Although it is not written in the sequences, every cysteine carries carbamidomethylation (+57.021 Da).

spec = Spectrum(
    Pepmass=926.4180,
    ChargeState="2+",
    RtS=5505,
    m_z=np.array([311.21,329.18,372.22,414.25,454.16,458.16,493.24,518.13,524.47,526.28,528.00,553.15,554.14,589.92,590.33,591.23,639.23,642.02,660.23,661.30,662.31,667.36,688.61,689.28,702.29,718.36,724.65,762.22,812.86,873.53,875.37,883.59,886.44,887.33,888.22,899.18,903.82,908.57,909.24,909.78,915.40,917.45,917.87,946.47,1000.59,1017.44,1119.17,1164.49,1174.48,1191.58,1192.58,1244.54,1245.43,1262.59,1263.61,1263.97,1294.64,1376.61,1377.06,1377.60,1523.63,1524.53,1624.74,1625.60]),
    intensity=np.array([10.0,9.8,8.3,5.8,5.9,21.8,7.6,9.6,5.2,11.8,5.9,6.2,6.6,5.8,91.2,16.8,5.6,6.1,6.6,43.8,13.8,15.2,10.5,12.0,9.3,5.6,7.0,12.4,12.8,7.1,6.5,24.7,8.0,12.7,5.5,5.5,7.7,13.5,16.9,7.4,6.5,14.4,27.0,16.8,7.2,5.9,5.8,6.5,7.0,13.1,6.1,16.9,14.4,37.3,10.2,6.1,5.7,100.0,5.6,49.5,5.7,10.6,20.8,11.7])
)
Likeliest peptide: VQTFPDCETIAPWCK
Probability correct: 0.99
Monoisotopic mass: 1850.8331 Da | Error: -6.3 ppm | Share of listed intensity explained: 58% | Bonds covered: 8 of 14 | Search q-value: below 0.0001 | Protein: Uncharacterized protein (AB1Y20_002485, A0AB34JAR8) | Location: 406-420 | Protein's organism: Prymnesium parvum | Order not shown by the fragments: V1-Q2, P5-D6, C7-E8, T9-I10, W13-K15
Peak identities:
ion	m/z
y3	493.24
y4	590.33
y5	661.30
y7	875.37
y9	1164.49
y11	1376.61
y11^2	689.28
y12	1523.63
y12^2	762.22
y13	1624.74
y13^2	812.86
b3	329.18
b10	1191.58
b11	1262.59
b3-H2O	311.21
b4-H2O	458.16
b10-NH3	1174.48
b11-H2O	1244.54
a6	660.23
p-H2O^2	917.45
y4 isotope	591.23
y5 isotope	662.31
b10 isotope	1192.58
b11-H2O isotope	1245.43
b11 isotope	1263.61
y13 isotope	1625.60

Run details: This one is from Prymnesium parvum. Sample details: strain: 12B1; material: lyophilized cell pellet; extract: tryptic peptides (urea/SDS lysate). Cleaved with trypsin. Spectra were acquired by CID fragmentation; the instrument was Orbitrap Fusion. Low-resolution MS/MS; allow 0.5 m/z on fragment masses.